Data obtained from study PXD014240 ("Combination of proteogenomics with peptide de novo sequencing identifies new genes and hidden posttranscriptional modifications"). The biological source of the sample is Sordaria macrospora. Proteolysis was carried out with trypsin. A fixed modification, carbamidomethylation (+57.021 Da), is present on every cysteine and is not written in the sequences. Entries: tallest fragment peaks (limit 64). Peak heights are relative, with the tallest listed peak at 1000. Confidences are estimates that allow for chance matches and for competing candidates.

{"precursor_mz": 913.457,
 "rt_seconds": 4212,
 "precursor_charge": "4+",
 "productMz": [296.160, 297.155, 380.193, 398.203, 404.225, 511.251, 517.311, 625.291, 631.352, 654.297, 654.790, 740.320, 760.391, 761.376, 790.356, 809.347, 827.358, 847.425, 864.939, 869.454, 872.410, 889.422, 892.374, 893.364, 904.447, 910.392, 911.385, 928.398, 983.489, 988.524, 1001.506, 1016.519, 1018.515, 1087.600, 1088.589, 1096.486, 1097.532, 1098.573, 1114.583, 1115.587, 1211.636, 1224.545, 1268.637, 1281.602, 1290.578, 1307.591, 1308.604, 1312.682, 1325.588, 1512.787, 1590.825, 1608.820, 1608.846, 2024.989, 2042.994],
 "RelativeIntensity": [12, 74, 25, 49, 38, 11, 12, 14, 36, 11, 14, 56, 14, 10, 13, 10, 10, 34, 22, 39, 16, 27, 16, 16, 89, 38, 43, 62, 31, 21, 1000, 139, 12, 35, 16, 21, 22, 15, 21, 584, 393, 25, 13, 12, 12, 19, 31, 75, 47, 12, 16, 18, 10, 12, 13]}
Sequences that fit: {"LIQETFHFVPPTTNNDSTPAQTPLPGSENLGTAR": 0.90}
Chemical formula: C160H248N44O54
Calculated monoisotopic mass: 3649.8013 Da
Matched intensity: 82%
Bonds covered: 14 of 33
From protein: Cyclin-like domain-containing protein (SMACR_03142, A0A8S8ZWI9)
Position in protein: 256-289
Neutral mass: 3649.799 Da
Fragment annotation: 296.160 (internal PPT), 297.155 (internal PAQ), 398.203 (internal TPAQ), 404.225 (y4), 511.251 (internal PPTTN), 517.311 (y5), 625.291 (internal PPTTNN), 631.352 (y6), 760.391 (y7), 847.425 (y8), 869.454 (b7), 904.447 (y9), 983.489 (y10-H2O), 988.524 (a8), 1001.506 (y10), 1016.519 (b8), 1087.600 (a9), 1097.532 (b20-NH3²⁺), 1098.573 (b9-NH3), 1114.583 (y11), 1115.587 (b9), 1211.636 (y12), 1312.682 (y13), 1590.825 (y16-H2O), 1608.820 (b14-NH3), 1608.846 (y16), 2024.989 (b18-H2O), 2042.994 (b18)